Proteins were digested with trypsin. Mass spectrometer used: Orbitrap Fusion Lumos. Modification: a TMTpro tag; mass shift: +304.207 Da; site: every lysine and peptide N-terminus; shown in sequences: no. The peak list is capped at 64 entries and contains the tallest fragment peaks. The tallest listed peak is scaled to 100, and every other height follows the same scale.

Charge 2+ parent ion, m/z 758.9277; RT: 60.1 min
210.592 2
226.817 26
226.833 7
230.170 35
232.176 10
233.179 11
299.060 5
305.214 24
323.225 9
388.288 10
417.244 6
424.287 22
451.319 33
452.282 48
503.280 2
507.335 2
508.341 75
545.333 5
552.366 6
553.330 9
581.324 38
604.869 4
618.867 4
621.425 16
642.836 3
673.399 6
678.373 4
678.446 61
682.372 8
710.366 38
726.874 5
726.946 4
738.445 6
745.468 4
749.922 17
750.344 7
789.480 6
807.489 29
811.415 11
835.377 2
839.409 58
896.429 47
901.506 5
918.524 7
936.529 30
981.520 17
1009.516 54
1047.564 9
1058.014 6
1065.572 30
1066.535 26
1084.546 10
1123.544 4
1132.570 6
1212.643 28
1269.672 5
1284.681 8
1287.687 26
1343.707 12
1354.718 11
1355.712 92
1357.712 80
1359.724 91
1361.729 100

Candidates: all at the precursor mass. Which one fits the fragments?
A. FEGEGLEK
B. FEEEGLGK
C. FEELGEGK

It is B, FEEEGLGK. b and y ions that find a matching peak: 6 for A, 14 for B and 10 for C.

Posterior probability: 0.99
Assigned peaks: 305.21 is intact tag, 424.29 is a1, 451.32 is y1, 452.28 is b1, 508.34 is y2, 553.33 is a2, 581.32 is b2, 621.43 is y3, 678.45 is y4, 682.37 is a3, 710.37 is b3, 749.92 is p-H2O++, 789.48 is y5-H2O, 807.49 is y5, 811.42 is a4, 839.41 is b4, 896.43 is b5, 918.52 is y6-H2O, 936.53 is y6, 981.52 is a6, 1009.52 is b6, 1047.56 is y7-H2O, 1065.57 is y7, 1066.54 is b7